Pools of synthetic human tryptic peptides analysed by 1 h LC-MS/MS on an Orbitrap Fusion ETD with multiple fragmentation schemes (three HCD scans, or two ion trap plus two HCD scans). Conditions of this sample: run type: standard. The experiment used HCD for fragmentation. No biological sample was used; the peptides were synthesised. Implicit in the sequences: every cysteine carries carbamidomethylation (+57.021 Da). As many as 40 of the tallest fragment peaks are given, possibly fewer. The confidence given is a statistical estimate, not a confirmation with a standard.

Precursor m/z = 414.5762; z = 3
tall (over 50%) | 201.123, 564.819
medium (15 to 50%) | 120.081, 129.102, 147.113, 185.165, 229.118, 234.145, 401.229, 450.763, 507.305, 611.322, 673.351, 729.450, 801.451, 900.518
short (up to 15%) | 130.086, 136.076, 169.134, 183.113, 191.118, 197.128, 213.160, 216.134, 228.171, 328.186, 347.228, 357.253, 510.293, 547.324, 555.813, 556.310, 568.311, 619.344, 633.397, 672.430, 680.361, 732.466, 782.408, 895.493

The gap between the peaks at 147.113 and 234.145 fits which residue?
Measured gap 87.032 versus residue mass 87.032: a match to serine (S).

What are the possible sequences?
IDLVKYYISK, probability 99%

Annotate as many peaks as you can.
129.102 y1-H2O+, 130.086 y1-NH3+, 136.076 immonium Y, 147.113 y1+, 185.165 internal-LV-CO, 201.123 a2+, 213.160 internal-LV, 216.134 y2-H2O+, 228.171 internal-VK, 229.118 b2+, 234.145 y2+, 328.186 internal-DLV, 347.228 y3+, 401.229 y6++, 450.763 y7++, 507.305 y8++, 510.293 y4+, 555.813 y9-H2O++, 556.310 y9-NH3++, 564.819 y9++, 568.311 internal-KYYI, 673.351 y5+, 801.451 y6+, 895.493 b7+, 900.518 y7+

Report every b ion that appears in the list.
b2 and b7.

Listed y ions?
y1, y2, y3, y4, y5, y6, y7, y8 and y9.

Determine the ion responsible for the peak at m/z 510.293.
That peak, m/z 510.293, is y4+: the last 4 residues (YISK), charge 1+.